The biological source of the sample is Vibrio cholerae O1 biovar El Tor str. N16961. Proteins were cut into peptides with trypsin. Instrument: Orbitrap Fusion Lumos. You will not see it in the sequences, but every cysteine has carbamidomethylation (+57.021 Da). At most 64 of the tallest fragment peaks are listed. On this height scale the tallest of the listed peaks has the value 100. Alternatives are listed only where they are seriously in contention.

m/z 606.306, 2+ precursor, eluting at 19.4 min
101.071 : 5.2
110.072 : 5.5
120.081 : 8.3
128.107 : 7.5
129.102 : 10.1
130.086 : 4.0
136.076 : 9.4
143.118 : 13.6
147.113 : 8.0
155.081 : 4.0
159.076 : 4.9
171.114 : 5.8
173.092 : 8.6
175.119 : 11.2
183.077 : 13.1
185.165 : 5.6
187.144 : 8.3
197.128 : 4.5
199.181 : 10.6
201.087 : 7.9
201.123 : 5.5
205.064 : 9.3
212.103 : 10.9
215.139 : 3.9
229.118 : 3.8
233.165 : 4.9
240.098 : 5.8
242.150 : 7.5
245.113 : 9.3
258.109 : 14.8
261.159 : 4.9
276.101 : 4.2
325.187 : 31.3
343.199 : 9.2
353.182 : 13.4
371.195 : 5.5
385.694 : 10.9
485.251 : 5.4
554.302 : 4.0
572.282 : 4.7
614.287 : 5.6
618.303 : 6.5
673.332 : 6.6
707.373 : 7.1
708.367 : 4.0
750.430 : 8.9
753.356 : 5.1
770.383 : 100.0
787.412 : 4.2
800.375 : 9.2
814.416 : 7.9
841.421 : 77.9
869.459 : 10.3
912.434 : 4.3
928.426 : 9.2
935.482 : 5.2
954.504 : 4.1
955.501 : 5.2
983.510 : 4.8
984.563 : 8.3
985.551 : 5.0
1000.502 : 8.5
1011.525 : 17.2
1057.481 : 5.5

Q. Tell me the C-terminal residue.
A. Arginine (R).

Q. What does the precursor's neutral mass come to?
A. In daltons, 1210.597, from (m/z − 1.00728) × 2.

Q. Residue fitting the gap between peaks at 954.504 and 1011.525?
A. The residue matching the gap of 57.021 is glycine (G), residue mass 57.021.

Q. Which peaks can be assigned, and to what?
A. Imm-F = 120.081 | Imm-Y = 136.076 | internal GI-CO = 143.118 | internal GI = 171.114 | a2 = 173.092 | y1 = 175.119 | b2-H2O = 183.077 | b2 = 201.087 | b3-H2O = 240.098 | internal AGI = 242.150 | b3 = 258.109 | a4 = 343.199 | b4-H2O = 353.182 | b4 = 371.195 | y6^2 = 385.694 | y3 = 485.251 | y4 = 572.282 | y5 = 673.332 | y6-NH3 = 753.356 | y6 = 770.383 | y7 = 841.421 | y8 = 954.504 | y9 = 1011.525

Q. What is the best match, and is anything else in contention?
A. EAGIAPTSFYR [0.99]

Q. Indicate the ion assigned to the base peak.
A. mz=770.383; ion=y6; description=the last 6 residues (PTSFYR), charge 1+

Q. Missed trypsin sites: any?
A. The peptide contains none.

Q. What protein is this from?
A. Transcriptional regulator, TetR family (VC_0152, Q9KVJ2), residues 43 to 53.

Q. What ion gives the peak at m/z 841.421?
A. The peak at m/z 841.421 is assigned to y7, which represents the last 7 residues (APTSFYR), charge 1+.